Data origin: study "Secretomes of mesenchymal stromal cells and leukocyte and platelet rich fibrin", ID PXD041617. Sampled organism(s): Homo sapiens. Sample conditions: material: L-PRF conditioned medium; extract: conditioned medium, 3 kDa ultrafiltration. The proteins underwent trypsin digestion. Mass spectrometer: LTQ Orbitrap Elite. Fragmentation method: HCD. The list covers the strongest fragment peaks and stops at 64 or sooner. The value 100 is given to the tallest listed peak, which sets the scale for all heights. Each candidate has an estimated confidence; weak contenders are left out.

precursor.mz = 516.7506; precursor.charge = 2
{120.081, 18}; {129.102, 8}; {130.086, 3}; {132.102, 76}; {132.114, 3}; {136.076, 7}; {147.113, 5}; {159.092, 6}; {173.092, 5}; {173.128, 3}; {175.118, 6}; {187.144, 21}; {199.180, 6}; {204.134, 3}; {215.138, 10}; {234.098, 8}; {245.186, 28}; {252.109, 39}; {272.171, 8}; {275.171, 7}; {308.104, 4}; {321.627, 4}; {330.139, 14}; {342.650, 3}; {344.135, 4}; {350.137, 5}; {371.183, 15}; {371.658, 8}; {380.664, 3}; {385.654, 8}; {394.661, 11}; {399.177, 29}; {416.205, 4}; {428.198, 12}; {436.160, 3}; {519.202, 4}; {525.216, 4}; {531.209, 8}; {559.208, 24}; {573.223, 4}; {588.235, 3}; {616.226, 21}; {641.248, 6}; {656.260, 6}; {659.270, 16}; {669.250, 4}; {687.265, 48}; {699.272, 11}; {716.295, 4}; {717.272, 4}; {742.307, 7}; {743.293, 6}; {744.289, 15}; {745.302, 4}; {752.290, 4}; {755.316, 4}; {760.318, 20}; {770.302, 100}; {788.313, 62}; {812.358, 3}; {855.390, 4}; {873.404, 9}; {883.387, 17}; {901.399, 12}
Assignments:
| m/z | ion |
|---|---|
| 770.302 | b8-18 |
| 132.102 | y1 |
| 788.313 | b8 |
| 687.265 | b7 |
| 252.109 | b3 |
| 399.177 | b4 |
| 245.186 | y2 |
| 559.208 | b5 |
| 187.144 | internal TL-28 |
| 616.226 | b6 |
| 760.318 | a8 |
| 120.081 | F immonium |
| 883.387 | b9-18 |
| 659.270 | a7 |
| 371.183 | a4 |
| 901.399 | b9 |
| 394.661 | b8(2+) |
| 215.138 | internal TL |
| 873.404 | a9 |
| 385.654 | b8-18(2+) |
| 531.209 | a5 |
| 234.098 | b3-18 |
| 173.092 | internal AT |
| 344.135 | b7(2+) |
| 308.104 | internal FC(+57.02) |
| 669.250 | b7-18 |
| 588.235 | a6 |
Leading candidate: GGHFC(+57.02)GATLI
How sure: 99%
Modifications: carbamidomethylation on C5
Monoisotopic mass: 1031.4859 Da
Matched intensity: 75%
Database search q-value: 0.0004
Protein: Neutrophil elastase (ELANE, P08246)
Residues: 51-60
Protein's organism: Homo sapiens
Precursor neutral mass: 1031.487 Da
Peptide ends: one end was not made by the enzyme